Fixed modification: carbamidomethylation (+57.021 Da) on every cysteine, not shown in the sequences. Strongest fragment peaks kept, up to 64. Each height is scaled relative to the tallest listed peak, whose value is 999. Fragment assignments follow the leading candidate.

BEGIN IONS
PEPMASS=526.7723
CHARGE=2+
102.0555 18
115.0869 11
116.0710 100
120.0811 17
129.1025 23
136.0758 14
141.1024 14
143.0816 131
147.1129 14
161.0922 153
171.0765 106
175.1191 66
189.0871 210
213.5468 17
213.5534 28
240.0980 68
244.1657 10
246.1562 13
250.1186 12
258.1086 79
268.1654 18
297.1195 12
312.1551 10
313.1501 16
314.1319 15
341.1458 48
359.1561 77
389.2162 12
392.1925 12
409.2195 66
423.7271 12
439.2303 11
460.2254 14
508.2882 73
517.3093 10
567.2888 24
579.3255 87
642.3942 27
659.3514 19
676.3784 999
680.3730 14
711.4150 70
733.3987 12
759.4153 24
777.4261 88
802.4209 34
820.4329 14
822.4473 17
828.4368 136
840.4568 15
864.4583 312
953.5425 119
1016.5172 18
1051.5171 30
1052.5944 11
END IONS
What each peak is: 175.1191: y1 +R; 246.1562: y2 +A; 409.2195: y3 +Y; 508.2882: y4 +V; 579.3255: y5 +A; 676.3784: y6 +P; 777.4261: y7 +T; 389.2162: y7 2+; 864.4583: y8 +S; 189.0871: b2 +ST; 392.1925: y3-NH3; 659.3514: y6-NH3; 759.4153: y7-H2O; 423.7271: y8-H2O 2+; 171.0765: b2-H2O; 258.1086: b3-H2O; 359.1561: b4-H2O; 161.0922: a2; 268.1654: int(PAV); 136.0758: Y immonium
Potential peptides:
  STSTPAVYAR [0.99]
Modified residues: none
Formula: C45H73N13O16
Intensity explained: 68%
Protein match: Chymotrypsinogen B (P00767)
Protein's organism: Bos taurus
Neutral mass: 1051.530 Da
Peptide ends: one end was not made by the enzyme

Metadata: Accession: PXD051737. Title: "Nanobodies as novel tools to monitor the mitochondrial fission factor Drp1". Origin (species): Homo sapiens. Sample conditions: strain: HEK293; material: cell lysate pull-down (bound fraction); extract: nanotrap immunoprecipitation. Proteins were cut into peptides with trypsin. The mass spectrometer used for acquisition was Q Exactive HF. Peaks come from MaxQuant's processed lists, in which most multiply charged fragments are given as 1+.